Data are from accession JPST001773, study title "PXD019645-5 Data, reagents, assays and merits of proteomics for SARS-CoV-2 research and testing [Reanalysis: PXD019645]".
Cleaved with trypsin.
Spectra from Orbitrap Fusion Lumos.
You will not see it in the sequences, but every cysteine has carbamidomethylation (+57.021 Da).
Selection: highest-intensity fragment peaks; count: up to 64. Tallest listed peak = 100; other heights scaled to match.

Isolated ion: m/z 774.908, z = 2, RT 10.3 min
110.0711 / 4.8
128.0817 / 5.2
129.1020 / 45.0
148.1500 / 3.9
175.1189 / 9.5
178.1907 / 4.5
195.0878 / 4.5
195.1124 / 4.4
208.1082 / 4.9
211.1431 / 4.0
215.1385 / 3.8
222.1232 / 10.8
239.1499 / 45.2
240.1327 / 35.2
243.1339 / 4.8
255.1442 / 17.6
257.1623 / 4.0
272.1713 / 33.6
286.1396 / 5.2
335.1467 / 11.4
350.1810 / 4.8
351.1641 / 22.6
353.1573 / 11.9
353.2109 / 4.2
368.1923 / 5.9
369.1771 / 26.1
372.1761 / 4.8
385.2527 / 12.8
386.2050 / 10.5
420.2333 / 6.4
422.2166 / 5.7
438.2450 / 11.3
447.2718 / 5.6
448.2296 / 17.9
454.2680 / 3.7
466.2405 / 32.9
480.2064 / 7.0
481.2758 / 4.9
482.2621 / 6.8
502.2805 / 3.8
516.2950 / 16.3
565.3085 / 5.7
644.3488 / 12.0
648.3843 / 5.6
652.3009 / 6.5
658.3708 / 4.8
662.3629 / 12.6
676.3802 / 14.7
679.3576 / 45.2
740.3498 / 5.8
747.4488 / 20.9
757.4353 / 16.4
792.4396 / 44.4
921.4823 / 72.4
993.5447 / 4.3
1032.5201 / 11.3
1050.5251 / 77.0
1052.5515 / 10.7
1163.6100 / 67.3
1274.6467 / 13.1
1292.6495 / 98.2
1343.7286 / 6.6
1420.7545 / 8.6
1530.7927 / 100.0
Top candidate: QKELEEIYMLPR [very high, 99%]
PTMs: none; Elemental formula: C69H113N17O21S; Intensity explained: 60%; Cleavages seen: 11 of 11; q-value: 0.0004; Precursor neutral mass: 1547.801 Da; Order not shown by the fragments: none
What each peak is:
  175.1189 y1
  211.1431 int LP
  215.1385 int EL-CO
  239.1499 b2-H2O
  240.1327 b2-NH3
  243.1339 int EL
  255.1442 y2-NH3
  257.1623 b2
  272.1713 y2
  368.1923 b3-H2O
  369.1771 b3-NH3
  372.1761 int ELE
  385.2527 y3
  386.2050 b3
  481.2758 b4-H2O
  482.2621 b4-NH3
  516.2950 y4
  679.3576 y5
  740.3498 b6-NH3
  792.4396 y6
  921.4823 y7
  1032.5201 y8-H2O
  1050.5251 y8
  1163.6100 y9
  1274.6467 y10-H2O
  1292.6495 y10
  1420.7545 y11